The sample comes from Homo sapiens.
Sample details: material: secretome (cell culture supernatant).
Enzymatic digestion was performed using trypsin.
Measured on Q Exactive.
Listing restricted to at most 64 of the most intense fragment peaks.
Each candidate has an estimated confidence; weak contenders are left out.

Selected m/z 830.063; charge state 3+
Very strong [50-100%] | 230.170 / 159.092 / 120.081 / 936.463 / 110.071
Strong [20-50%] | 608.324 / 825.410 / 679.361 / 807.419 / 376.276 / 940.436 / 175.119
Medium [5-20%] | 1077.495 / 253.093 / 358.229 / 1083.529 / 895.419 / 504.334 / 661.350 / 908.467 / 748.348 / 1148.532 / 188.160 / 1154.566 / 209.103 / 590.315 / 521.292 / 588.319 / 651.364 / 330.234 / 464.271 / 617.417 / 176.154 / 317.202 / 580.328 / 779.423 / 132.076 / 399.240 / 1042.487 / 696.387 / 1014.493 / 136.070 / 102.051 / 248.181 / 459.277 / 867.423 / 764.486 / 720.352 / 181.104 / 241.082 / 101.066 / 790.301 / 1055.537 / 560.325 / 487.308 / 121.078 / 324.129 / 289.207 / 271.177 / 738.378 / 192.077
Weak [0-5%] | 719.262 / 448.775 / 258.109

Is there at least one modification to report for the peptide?
Yes. On the peptide: a TMT 6/10/11-plex tag on the N-terminus.

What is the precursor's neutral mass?
Mass (neutral) 2487.167 Da, computed as (m/z − 1.00728) × 3.

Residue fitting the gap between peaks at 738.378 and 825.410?
The gap amounts to 87.032; the matching residue is serine (S) at residue mass 87.032.

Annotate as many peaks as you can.
imm(H) 110.071
imm(F) 120.081
imm(W) 159.092
y1 175.119
int. AH 209.103
tag ion 230.170
int. HD 253.093
int. QE 258.109
y2-NH3 271.177
a1 289.207
b1 317.202
int. AHD 324.129
b2 464.271
b3 521.292
a4 580.328
b4-H2O 590.315
b4 608.324
a5 651.364
b5-H2O 661.350
b5 679.361
y6 738.378
a6 779.423
b6 807.419
y7 825.410
a7 908.467
b7 936.463
y8 940.436
a8 1055.537
y9 1077.495
b8 1083.529
y10 1148.532
b9 1154.566

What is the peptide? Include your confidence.
[+229.1629]-SFGSAQEFAWAHDSSEYAIR
Chance of being right: 0.99

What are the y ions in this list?
y1, y6, y7, y8, y9 and y10.

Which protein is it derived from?
Coatomer subunit beta' (COPB2, P35606), residues 387 to 406.

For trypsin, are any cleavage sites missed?
Zero missed sites.